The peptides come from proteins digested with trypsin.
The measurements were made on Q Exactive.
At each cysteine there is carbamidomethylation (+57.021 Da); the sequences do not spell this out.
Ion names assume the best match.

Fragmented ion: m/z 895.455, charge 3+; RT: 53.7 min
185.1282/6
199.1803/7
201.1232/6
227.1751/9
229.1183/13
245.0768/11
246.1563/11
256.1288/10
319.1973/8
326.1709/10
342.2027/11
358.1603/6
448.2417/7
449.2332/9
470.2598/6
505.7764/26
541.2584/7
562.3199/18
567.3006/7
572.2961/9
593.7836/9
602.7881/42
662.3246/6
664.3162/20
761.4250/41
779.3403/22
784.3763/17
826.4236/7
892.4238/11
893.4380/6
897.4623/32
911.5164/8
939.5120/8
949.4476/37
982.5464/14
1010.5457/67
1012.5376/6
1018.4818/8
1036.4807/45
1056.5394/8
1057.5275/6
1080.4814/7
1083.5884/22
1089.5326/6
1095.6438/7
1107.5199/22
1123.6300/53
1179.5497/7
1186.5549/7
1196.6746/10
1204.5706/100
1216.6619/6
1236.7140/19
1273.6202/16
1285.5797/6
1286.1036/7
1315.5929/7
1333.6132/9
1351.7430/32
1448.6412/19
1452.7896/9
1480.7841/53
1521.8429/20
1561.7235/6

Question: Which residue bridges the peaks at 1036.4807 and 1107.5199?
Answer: Peak-to-peak difference 71.0392; matches alanine (A), residue mass 71.0371.

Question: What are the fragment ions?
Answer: {"185.1282": "b2", "199.1803": "int. IL-CO", "201.1232": "y2-NH3", "227.1751": "int. IL", "229.1183": "int. DI", "245.0768": "int. DE", "256.1288": "int. PAS", "319.1973": "y3", "326.1709": "b6-H2O^2+", "342.2027": "int. DIL", "358.1603": "int. LDE", "448.2417": "y4", "449.2332": "b8^2+", "505.7764": "b9^2+", "541.2584": "int. PASGLD", "562.3199": "b10^2+", "572.2961": "b5", "593.7836": "y12-H2O^2+", "602.7881": "y12^2+", "664.3162": "y6", "779.3403": "y7", "784.3763": "b7", "892.4238": "y8", "897.4623": "b8", "949.4476": "y9", "982.5464": "a9", "1010.5457": "b9", "1036.4807": "y10", "1107.5199": "y11", "1123.6300": "b10", "1186.5549": "y12-H2O", "1204.5706": "y12", "1236.7140": "b11", "1315.5929": "y13-H2O", "1333.6132": "y13", "1351.7430": "b12", "1448.6412": "y14", "1452.7896": "a13", "1480.7841": "b13", "1561.7235": "y15"}

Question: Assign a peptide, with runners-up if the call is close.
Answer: ALCARPDILLLDEPASGLDSEETAK
Reliability: 99%
Lower-ranked matches: -

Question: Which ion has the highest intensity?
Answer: m/z: 1204.5706 | Ion: y12 | Description: the last 12 residues (PASGLDSEETAK), charge 1+

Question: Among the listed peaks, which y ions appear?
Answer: y3, y4, y6, y7, y8, y9, y10, y11, y12, y13, y14 and y15.

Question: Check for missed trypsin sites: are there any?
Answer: Count: 0.

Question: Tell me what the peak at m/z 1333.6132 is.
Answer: The peak at m/z 1333.6132 is assigned to y13, which represents the last 13 residues (EPASGLDSEETAK), charge 1+.